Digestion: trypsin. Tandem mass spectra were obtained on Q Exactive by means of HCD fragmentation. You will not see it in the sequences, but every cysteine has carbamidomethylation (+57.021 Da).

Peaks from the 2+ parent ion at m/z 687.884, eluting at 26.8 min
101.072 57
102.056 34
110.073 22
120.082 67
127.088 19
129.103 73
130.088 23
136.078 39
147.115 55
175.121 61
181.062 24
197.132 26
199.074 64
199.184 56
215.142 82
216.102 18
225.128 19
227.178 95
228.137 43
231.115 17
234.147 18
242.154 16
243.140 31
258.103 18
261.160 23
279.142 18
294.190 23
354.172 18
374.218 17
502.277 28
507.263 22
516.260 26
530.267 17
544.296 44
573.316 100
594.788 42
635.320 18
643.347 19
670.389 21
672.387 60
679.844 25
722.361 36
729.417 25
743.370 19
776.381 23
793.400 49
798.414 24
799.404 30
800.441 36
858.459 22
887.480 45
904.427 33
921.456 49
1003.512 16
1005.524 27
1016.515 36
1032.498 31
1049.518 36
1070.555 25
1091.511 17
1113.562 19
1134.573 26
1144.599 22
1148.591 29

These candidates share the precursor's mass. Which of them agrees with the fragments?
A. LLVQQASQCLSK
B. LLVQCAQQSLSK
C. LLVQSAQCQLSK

A, i.e. LLVQQASQCLSK.

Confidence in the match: 99%
Fragment assignments: Imm-Q = 101.072; y1-H2O = 129.103; y1-NH3 = 130.088; y1 = 147.115; a2 = 199.184; b2 = 227.178; y2 = 234.147; y4 = 507.263; y9-H2O 2+ = 516.260; y5 = 635.320; y6 = 722.361; y7 = 793.400; y8-NH3 = 904.427; y8 = 921.456; y9-NH3 = 1032.498; y9 = 1049.518; y10 = 1148.591